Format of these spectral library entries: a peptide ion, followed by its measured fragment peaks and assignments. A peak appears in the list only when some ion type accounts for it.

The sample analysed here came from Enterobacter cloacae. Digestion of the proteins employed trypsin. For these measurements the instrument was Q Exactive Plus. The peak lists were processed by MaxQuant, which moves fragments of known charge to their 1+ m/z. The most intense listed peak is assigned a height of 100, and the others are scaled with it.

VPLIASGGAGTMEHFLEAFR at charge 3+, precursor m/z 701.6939
157.134	3	int(IA-CO)
169.134	15	a2
175.120	13	y1
183.150	27	int(PL-CO)
185.130	4	int(IA)
197.129	29	b2
199.181	9	int(LI-CO)
211.145	38	int(PL)
227.176	5	int(LI)
273.120	5	int(ASGG)
310.214	26	b3
322.188	4	y2
324.229	18	int(PLI)
393.226	13	y3
395.266	5	int(PLIA)
423.299	8	b4
494.337	3	b5
522.269	15	y4
635.355	19	y5
752.857	3	y14-H2O(2+)
753.350	3	y14-NH3(2+)
782.424	32	y6
888.932	3	y17-NH3(2+)
906.506	3	b11-H2O
919.482	46	y7
1048.527	27	y8
1179.565	21	y9
1280.612	15	y10
1319.633	5	y11-H2O
1337.638	45	y11
1408.669	12	y12
1465.690	22	y13
1522.706	3	y14
1591.735	14	y15-H2O
1609.747	79	y15
1662.775	20	y16-H2O
1680.785	100	y16
1793.870	50	y17
1889.931	3	y18-NH3
1906.949	19	y18
2004.011	13	y19
Match confidence: 99%

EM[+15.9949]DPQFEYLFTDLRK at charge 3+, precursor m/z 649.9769
136.076	65	imm. Y
213.087	9	b2-CH4SO
226.119	28	int(PQ)
259.074	34	b2-H2O
277.118	8	int(FE)
293.112	6	int(EY)
341.146	7	int(DPQ)
373.186	8	int(PQF)
374.102	17	b3-H2O
416.300	42	y3
502.228	12	int(PQFE)
531.325	13	y4
599.216	7	b5-H2O
632.373	41	y5
665.289	5	int(PQFEY)
746.281	6	b6-H2O
764.297	6	b6
778.383	5	int(PQFEYL)
778.908	31	y12(2+)
779.437	100	y6
892.526	38	y7
893.343	9	b7
1055.590	41	y8
1184.630	26	y9
1331.701	43	y10
1441.737	16	y11-H2O
1556.812	8	y12
1671.839	11	y13
Match confidence: 99%

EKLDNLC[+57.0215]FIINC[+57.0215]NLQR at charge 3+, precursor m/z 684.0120
175.120	18	y1
200.140	6	int(NL-CO)
228.135	7	int(NL)
240.135	4	b2-H2O
292.142	5	b5-NH3(2+)
303.178	7	y2
416.263	5	y3
530.305	13	y4
582.292	5	b5-H2O
690.337	29	y5
713.378	10	b6
787.353	12	y6-NH3
804.380	100	y6
856.395	6	b7-NH3
873.417	16	b7
900.443	12	y7-NH3
917.466	87	y7
992.495	4	a8
1002.468	15	b8-H2O
1020.485	28	b8
1030.551	17	y8
1115.557	6	b9-H2O
1133.569	17	b9
1177.617	11	y9
Match confidence: 99%

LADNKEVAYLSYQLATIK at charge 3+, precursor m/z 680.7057
147.114	17	y1
157.134	12	a2
173.129	7	int(LS-CO)
183.113	5	int(LS-H2O)
185.129	12	b2
187.145	6	int(TI-CO)
197.129	5	int(TI-H2O)
201.125	13	int(LS)
215.140	7	int(TI)
223.109	11	int(SY-CO)
235.110	6	int(AY)
242.150	7	int(QL)
251.104	5	int(SY)
260.199	7	y2
292.132	9	int(YQ)
361.246	21	y3
432.283	22	y4
542.298	7	b5
545.369	27	y5
656.401	8	y6-NH3
671.337	14	b6
673.429	27	y6
770.409	10	b7
836.494	37	y7
841.447	56	b8
923.525	100	y8
987.489	12	b9-NH3
1004.507	44	b9
1036.608	24	y9
1199.666	7	y10
Match confidence: 99%

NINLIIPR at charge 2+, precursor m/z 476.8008
70.066	15	imm. P
86.097	90	imm. L/I
87.056	15	a1
158.093	2	y1-NH3
175.120	14	y1
199.181	3	int(LI-CO)
200.140	95	a2
211.108	3	b2-NH3
227.177	2	int(LI)
228.135	29	b2
255.145	11	y2-NH3
272.172	17	y2
341.219	9	int(INL)
342.178	8	b3
368.231	2	y3-NH3
385.257	17	y3
455.261	5	b4
498.341	28	y4
611.426	21	y5
708.441	8	y6-NH3
725.469	100	y6
Match confidence: 99%

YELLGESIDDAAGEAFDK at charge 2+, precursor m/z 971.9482
136.076	20	imm. Y
147.113	4	y1
187.072	3	int(GE)
199.181	7	int(LL-CO)
215.140	3	int(EL-CO)
227.176	5	int(LL)
243.134	3	int(EL)
258.109	6	int(DAA)
262.141	8	y2
265.119	25	a2
274.103	2	int(GES)
284.199	2	int(LLG)
293.114	100	b2
300.155	5	int(LGE)
387.188	4	int(LGES)
406.199	54	b3
409.210	9	y3
413.241	2	int(ELLG)
463.223	4	y4-NH3
480.248	19	y4
491.286	3	a4
519.285	3	b4
592.266	3	y5-NH3
609.295	6	y5
666.311	27	y6
705.351	2	b6
737.348	18	y7
808.385	22	y8
923.413	19	y9
1038.441	41	y10
1151.525	21	y11
1238.557	51	y12
1349.592	4	y13-H2O
1367.601	15	y13
1406.606	4	y14-H2O
1424.621	94	y14
1537.705	30	y15
1650.803	6	y16
Match confidence: 99%